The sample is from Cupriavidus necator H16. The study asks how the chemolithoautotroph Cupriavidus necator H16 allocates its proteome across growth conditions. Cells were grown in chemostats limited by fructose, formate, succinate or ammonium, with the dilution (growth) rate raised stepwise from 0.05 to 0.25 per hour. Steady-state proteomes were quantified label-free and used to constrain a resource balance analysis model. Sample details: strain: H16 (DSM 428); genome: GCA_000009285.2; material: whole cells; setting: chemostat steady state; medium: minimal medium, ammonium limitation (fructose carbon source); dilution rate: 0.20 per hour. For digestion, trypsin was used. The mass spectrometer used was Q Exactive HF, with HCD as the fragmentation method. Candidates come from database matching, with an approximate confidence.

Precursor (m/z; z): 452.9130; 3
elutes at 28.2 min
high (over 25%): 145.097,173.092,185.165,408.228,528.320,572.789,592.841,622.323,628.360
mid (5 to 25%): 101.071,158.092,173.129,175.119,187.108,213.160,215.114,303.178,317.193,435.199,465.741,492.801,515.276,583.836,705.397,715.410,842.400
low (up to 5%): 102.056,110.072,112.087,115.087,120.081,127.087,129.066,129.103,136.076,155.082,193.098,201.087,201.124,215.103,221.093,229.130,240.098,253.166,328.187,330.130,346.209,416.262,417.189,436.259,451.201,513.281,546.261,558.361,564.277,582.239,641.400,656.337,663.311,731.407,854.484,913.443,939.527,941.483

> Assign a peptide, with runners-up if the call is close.
* LVDVDLRGGEQR | very strong

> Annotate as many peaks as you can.
101.071 Imm-Q, 102.056 Imm-E, 112.087 Imm-R-NH3, 158.092 y1-NH3, 175.119 y1, 185.165 a2, 187.108 internal-VD-CO, 213.160 b2, 215.103 internal-VD, 303.178 y2, 328.187 b3, 330.130 internal-DVD, 408.228 y7^2, 465.741 y8^2, 515.276 y9^2, 546.261 y5, 564.277 y10-NH3^2, 572.789 y10^2, 622.323 y11^2, 913.443 y8-NH3

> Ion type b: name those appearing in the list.
b2 and b3.

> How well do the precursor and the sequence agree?
theoretical_mz=452.9125; error=+1.1 ppm.

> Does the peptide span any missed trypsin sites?
1 missed: after R7.

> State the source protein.
Glutathione S-transferase (H16_B0764, Q0K363), residues 38 to 49.